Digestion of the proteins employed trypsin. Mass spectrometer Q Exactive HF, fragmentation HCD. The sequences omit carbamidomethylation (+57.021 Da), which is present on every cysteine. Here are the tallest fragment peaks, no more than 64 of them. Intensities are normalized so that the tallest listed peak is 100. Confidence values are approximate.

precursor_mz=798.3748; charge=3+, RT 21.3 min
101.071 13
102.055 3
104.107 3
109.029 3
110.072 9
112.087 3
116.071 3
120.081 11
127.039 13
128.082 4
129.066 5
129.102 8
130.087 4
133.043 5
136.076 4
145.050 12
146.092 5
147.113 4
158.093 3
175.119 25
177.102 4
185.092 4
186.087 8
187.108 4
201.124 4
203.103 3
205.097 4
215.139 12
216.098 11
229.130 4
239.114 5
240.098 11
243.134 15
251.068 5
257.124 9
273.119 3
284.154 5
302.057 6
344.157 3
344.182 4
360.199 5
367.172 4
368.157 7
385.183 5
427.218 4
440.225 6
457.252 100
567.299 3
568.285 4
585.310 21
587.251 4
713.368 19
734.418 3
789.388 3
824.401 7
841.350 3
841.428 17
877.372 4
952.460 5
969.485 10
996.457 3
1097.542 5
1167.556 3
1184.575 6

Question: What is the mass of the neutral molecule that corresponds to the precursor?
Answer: 2392.103 Da = 3 × (m/z − 1.00728).

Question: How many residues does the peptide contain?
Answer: Residues: 21.

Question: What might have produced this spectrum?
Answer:
#1 LETTCSQGFGQSQQQQQPGQR, probability 99%

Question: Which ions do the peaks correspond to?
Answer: 175.119 = y_1 | 360.199 = y_3 | 457.252 = y_4 | 229.130 = y_4^2 | 585.310 = y_5 | 713.368 = y_6 | 841.428 = y_7 | 969.485 = y_8 | 1097.542 = y_9 | 1184.575 = y_10 | 243.134 = b_2 | 344.182 = b_3 | 877.372 = b_8 | 158.093 = y_1-NH3 | 440.225 = y_4-NH3 | 568.285 = y_5-NH3 | 824.401 = y_7-NH3 | 952.460 = y_8-NH3 | 1167.556 = y_10-NH3 | 427.218 = b_4-H2O | 587.251 = b_5-H2O | 215.139 = a_2 | 177.102 = internal GF-CO | 185.092 = internal TT-H2O | 186.087 = internal QG | 203.103 = internal TT | 205.097 = internal GF | 216.098 = internal SQ | 257.124 = internal QQ | 273.119 = internal SQG | 344.157 = internal QSQ | 385.183 = internal QQQ | 101.071 = imm Q | 102.055 = imm E | 112.087 = imm R-NH3 | 120.081 = imm F | 133.043 = imm C(cam)

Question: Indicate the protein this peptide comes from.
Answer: Avenin-like b2 (P0CZ05, Triticum aestivum), residues 20 to 40 (shared; other genes: 25).

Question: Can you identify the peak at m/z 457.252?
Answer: m/z 457.252 is assigned as y_4, that is, the last 4 residues (PGQR), charge 1+.

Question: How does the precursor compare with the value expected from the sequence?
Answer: Computed m/z 798.3681, giving +8.3 ppm error.

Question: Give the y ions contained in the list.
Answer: y1, y3, y4, y5, y6, y7, y8, y9 and y10.